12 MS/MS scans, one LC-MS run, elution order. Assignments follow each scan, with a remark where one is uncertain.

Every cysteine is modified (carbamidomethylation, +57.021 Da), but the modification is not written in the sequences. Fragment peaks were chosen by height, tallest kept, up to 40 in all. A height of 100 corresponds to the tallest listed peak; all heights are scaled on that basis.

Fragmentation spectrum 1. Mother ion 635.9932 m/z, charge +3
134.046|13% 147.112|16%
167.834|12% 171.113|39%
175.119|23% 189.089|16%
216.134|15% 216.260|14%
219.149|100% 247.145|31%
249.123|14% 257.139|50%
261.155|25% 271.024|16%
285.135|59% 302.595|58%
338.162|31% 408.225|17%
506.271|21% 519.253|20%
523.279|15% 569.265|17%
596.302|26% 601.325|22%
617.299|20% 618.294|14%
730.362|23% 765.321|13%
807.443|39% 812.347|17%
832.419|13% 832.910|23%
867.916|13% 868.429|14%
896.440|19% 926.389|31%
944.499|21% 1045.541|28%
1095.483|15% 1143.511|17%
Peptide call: LGAGFEEGVTHGPVIHER via the M+1 peak
Certainty: 99%
Other candidates: n/a
Modifications: none; Monoisotopic mass: 1903.9541 Da; Backbone bonds with an ion: 9 of 17; Measured neutral mass: 1904.958 Da (M+1 peak); Order taken from the database: G4-F5, G8-V9, G12-E17
What each peak is:
134.046|13%(?) 147.112|16%(?)
167.834|12%(?) 171.113|39%(b2)
175.119|23%(y1) 189.089|16%(?)
216.134|15%(?) 216.260|14%(?)
219.149|100%(?) 247.145|31%(?)
249.123|14%(?) 257.139|50%(?)
261.155|25%(?) 271.024|16%(?)
285.135|59%(?) 302.595|58%(?)
338.162|31%(?) 408.225|17%(?)
506.271|21%(?) 519.253|20%(?)
523.279|15%(y9^2+) 569.265|17%(b12-18^2+)
596.302|26%(?) 601.325|22%(y11^2+)
617.299|20%(?) 618.294|14%(?)
730.362|23%(y13^2+) 765.321|13%(?)
807.443|39%(y7) 812.347|17%(?)
832.419|13%(y15^2+) 832.910|23%(?)
867.916|13%(y16^2+) 868.429|14%(?)
896.440|19%(y17^2+) 926.389|31%(?)
944.499|21%(y8) 1045.541|28%(y9)
1095.483|15%(?) 1143.511|17%(?)

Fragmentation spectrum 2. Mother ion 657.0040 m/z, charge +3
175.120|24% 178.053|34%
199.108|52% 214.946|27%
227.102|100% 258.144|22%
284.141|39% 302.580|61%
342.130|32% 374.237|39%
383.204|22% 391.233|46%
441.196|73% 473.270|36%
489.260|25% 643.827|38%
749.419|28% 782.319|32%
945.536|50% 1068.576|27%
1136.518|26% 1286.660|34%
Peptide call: GAIPEVDPDEPVETKPFK via the M+1 peak
Certainty: 60%
Other candidates: n/a
Measured neutral mass: 1967.990 Da (M+1 peak)
What each peak is:
175.120|24%(?) 178.053|34%(?)
199.108|52%(?) 214.946|27%(?)
227.102|100%(?) 258.144|22%(?)
284.141|39%(?) 302.580|61%(?)
342.130|32%(internal-PDE) 374.237|39%(?)
383.204|22%(?) 391.233|46%(y3)
441.196|73%(internal-PEVD) 473.270|36%(y8^2+)
489.260|25%(?) 643.827|38%(y11^2+)
749.419|28%(y6) 782.319|32%(?)
945.536|50%(y8) 1068.576|27%(?)
1136.518|26%(?) 1286.660|34%(y11)

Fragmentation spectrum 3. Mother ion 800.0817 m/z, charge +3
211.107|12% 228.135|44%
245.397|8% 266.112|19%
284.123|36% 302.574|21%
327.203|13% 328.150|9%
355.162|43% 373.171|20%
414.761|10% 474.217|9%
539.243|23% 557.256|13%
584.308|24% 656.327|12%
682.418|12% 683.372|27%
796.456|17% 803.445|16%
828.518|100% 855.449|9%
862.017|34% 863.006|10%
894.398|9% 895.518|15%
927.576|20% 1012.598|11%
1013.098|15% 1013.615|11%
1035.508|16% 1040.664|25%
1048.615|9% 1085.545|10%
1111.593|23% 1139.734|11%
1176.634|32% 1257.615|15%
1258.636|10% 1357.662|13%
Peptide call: VQVAGDAVVDHEPLYGPTYLPR via the M+2 peak
Certainty: 60%
Other candidates: n/a
Measured neutral mass: 2397.223 Da (M+2 peak)
What each peak is:
211.107|12%(b2-17) 228.135|44%(b2)
245.397|8%(?) 266.112|19%(?)
284.123|36%(?) 302.574|21%(?)
327.203|13%(b3) 328.150|9%(?)
355.162|43%(?) 373.171|20%(?)
414.761|10%(?) 474.217|9%(?)
539.243|23%(?) 557.256|13%(?)
584.308|24%(?) 656.327|12%(?)
682.418|12%(?) 683.372|27%(?)
796.456|17%(?) 803.445|16%(y7)
828.518|100%(?) 855.449|9%(?)
862.017|34%(?) 863.006|10%(?)
894.398|9%(?) 895.518|15%(?)
927.576|20%(?) 1012.598|11%(?)
1013.098|15%(?) 1013.615|11%(?)
1035.508|16%(y19^2+) 1040.664|25%(?)
1048.615|9%(?) 1085.545|10%(?)
1111.593|23%(?) 1139.734|11%(?)
1176.634|32%(y10) 1257.615|15%(?)
1258.636|10%(?) 1357.662|13%(?)

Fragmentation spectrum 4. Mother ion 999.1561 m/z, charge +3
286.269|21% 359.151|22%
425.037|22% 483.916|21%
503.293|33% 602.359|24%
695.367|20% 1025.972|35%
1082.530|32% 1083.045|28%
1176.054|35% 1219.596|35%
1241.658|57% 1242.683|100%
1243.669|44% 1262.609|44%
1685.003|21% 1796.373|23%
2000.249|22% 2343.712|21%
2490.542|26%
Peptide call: not identified
Measured neutral mass: 2994.446 Da

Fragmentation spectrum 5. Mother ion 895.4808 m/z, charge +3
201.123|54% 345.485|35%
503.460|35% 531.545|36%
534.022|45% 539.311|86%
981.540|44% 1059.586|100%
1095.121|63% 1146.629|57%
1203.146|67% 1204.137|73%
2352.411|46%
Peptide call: YNDTAGVQLQMLSAIPPGPVEGLRR via the M+2 peak
Certainty: 55%
Other candidates: n/a
Measured neutral mass: 2683.421 Da (M+2 peak)
What each peak is:
201.123|54%(internal-LS) 345.485|35%(?)
503.460|35%(?) 531.545|36%(?)
534.022|45%(?) 539.311|86%(y10^2+)
981.540|44%(y18^2+) 1059.586|100%(y20^2+)
1095.121|63%(y21^2+) 1146.629|57%(?)
1203.146|67%(y23^2+) 1204.137|73%(?)
2352.411|46%(?)

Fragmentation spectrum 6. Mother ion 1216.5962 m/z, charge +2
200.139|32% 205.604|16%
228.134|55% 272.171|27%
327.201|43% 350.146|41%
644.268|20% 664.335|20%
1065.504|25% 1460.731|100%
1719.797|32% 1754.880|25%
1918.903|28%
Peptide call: NIVWAQEEPLNAGAWSYTQPR via the M+2 peak
Certainty: 80%
Other candidates: NIVWAQ[Deamidated]EEPLNAGAWSYTQPR via the M+1 peak, 5%
Either deamidation, or the instrument picked a heavier isotope.
Measured neutral mass: 2431.178 Da (M+2 peak)
What each peak is under the best match:
200.139|32%(a2) 205.604|16%(?)
228.134|55%(b2) 272.171|27%(y2)
327.201|43%(b3) 350.146|41%(?)
644.268|20%(?) 664.335|20%(y5)
1065.504|25%(y9) 1460.731|100%(y13)
1719.797|32%(?) 1754.880|25%(?)
1918.903|28%(?)

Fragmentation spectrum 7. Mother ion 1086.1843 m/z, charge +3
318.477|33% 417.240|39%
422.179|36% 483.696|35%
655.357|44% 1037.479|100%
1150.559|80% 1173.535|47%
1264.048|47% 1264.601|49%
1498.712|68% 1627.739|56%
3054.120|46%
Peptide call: ANASEDSKVGVDVENIESFNIENETFIER via the M+1 peak
Certainty: 90%
Other candidates: n/a
Modifications: none; Monoisotopic mass: 3254.5215 Da; Backbone bonds with an ion: 7 of 28; Measured neutral mass: 3255.531 Da (M+1 peak); Order taken from the database: A1-D12, V13-I16, S18-F19, E22-F26, I27-R29
What each peak is:
318.477|33%(?) 417.240|39%(y3)
422.179|36%(?) 483.696|35%(?)
655.357|44%(?) 1037.479|100%(y8)
1150.559|80%(y9) 1173.535|47%(b12)
1264.048|47%(?) 1264.601|49%(y10)
1498.712|68%(y12) 1627.739|56%(y13)
3054.120|46%(?)

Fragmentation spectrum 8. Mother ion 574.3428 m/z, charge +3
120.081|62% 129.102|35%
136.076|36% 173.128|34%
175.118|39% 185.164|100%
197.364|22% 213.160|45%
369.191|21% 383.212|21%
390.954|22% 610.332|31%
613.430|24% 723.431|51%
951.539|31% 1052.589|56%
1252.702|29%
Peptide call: LVGVVSLTDILNLHAR via the M+1 peak
Certainty: 99%
Other candidates: n/a
Modifications: none; Monoisotopic mass: 1719.0043 Da; Backbone bonds with an ion: 8 of 15; Measured neutral mass: 1720.007 Da (M+1 peak); Order taken from the database: L1-V2, G3-V5, S6-L7, D9-I10, N12-L13, H14-A15
What each peak is:
120.081|62%(?) 129.102|35%(?)
136.076|36%(?) 173.128|34%(?)
175.118|39%(y1) 185.164|100%(a2)
197.364|22%(?) 213.160|45%(b2)
369.191|21%(?) 383.212|21%(y3)
390.954|22%(?) 610.332|31%(y5)
613.430|24%(?) 723.431|51%(y6)
951.539|31%(y8) 1052.589|56%(y9)
1252.702|29%(y11)

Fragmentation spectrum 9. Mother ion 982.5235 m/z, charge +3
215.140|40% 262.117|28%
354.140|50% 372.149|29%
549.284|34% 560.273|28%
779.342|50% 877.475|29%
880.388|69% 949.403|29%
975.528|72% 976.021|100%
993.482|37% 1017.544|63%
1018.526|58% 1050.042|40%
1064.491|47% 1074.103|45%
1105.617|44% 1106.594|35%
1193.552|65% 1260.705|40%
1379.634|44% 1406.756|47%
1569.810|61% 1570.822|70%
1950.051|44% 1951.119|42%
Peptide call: AYKLQVLPDN[Deamidated]IPVLSVEALTTMGWER via the M+1 peak
Certainty: 30%
Other candidates: AYKLQ[Deamidated]VLPDNIPVLSVEALTTMGWER via the M+1 peak, 15%; AYKLQVLPDNIPVLSVEALTTMGWER via the M+2 peak, 15%
Either deamidation, or the instrument picked a heavier isotope.
Measured neutral mass: 2944.549 Da (M+1 peak)
What each peak is under the best match:
215.140|40%(?) 262.117|28%(?)
354.140|50%(?) 372.149|29%(?)
549.284|34%(?) 560.273|28%(?)
779.342|50%(y6) 877.475|29%(?)
880.388|69%(y7) 949.403|29%(?)
975.528|72%(?) 976.021|100%(?)
993.482|37%(y8) 1017.544|63%(?)
1018.526|58%(?) 1050.042|40%(?)
1064.491|47%(?) 1074.103|45%(?)
1105.617|44%(?) 1106.594|35%(?)
1193.552|65%(y10) 1260.705|40%(?)
1379.634|44%(?) 1406.756|47%(?)
1569.810|61%(?) 1570.822|70%(?)
1950.051|44%(?) 1951.119|42%(?)

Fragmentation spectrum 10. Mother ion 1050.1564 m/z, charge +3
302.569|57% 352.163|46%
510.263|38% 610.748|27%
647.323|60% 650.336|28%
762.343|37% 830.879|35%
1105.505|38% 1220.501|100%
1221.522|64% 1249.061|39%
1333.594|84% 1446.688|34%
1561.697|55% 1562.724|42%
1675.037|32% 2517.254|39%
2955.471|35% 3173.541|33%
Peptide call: FGFAGGLFNQFDGQVDLLDDLDDHYTAR via the M+2 peak
Certainty: 90%
Other candidates: n/a
Modifications: none; Monoisotopic mass: 3145.4417 Da; Backbone bonds with an ion: 11 of 27; Measured neutral mass: 3147.447 Da (M+2 peak); Order taken from the database: F1-F3, A4-L7, F8-Q14, D20-D22, Y25-R28
What each peak is:
302.569|57%(?) 352.163|46%(b3)
510.263|38%(y4) 610.748|27%(y10^2+)
647.323|60%(y5) 650.336|28%(b7)
762.343|37%(y6) 830.879|35%(y14^2+)
1105.505|38%(y9) 1220.501|100%(y10)
1221.522|64%(?) 1249.061|39%(y21^2+)
1333.594|84%(y11) 1446.688|34%(y12)
1561.697|55%(y13) 1562.724|42%(?)
1675.037|32%(?) 2517.254|39%(?)
2955.471|35%(?) 3173.541|33%(?)

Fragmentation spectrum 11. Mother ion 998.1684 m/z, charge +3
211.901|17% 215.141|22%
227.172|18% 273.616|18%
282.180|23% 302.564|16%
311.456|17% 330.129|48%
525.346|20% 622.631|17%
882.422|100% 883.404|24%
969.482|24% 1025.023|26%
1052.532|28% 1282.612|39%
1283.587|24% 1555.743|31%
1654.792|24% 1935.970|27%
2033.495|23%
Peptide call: GIEEAIEAEIPLAVCITEGIPQHDMVR via the M+2 peak
Certainty: 90%
Other candidates: n/a
Modifications: only the fixed ones; Monoisotopic mass: 2989.4889 Da; Backbone bonds with an ion: 7 of 26; Measured neutral mass: 2991.483 Da (M+2 peak); Order taken from the database: G1-E9, P11-A13, C15-I16, T17-E18, G19-I20, P21-R27
What each peak is:
211.901|17%(?) 215.141|22%(?)
227.172|18%(?) 273.616|18%(?)
282.180|23%(internal-PLA) 302.564|16%(?)
311.456|17%(?) 330.129|48%(internal-EEA)
525.346|20%(?) 622.631|17%(?)
882.422|100%(y7) 883.404|24%(?)
969.482|24%(?) 1025.023|26%(y18^2+)
1052.532|28%(y9) 1282.612|39%(y11)
1283.587|24%(?) 1555.743|31%(y13)
1654.792|24%(y14) 1935.970|27%(y17)
2033.495|23%(?)

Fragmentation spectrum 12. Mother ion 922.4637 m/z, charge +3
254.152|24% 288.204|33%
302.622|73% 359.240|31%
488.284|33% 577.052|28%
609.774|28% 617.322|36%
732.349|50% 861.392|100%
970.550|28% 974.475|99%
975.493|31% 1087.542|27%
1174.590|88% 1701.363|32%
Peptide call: ITGMLLEM[Oxidation]DNTELLSLLEDEEALR via the M+1 peak
Certainty: 55%
Other candidates: ITGM[Oxidation]LLEMDNTELLSLLEDEEALR via the M+1 peak, 35%
Localization is not certain.
Measured neutral mass: 2764.369 Da (M+1 peak)
What each peak is under the best match:
254.152|24%(b3-18) 288.204|33%(y2)
302.622|73%(?) 359.240|31%(y3)
488.284|33%(y4) 577.052|28%(?)
609.774|28%(?) 617.322|36%(y5)
732.349|50%(y6) 861.392|100%(y7)
970.550|28%(?) 974.475|99%(y8)
975.493|31%(?) 1087.542|27%(?)
1174.590|88%(y10) 1701.363|32%(?)

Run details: Biological source: Aspergillus brasiliensis CBS 101740. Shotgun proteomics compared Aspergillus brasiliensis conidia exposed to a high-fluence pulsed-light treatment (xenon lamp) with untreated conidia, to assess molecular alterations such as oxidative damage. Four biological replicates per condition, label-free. Sample conditions: strain: CBS 101740; material: conidia; treatment: untreated control; dose: 0 J/cm2. The proteins underwent trypsin digestion. The mass spectrometer was Q Exactive HF.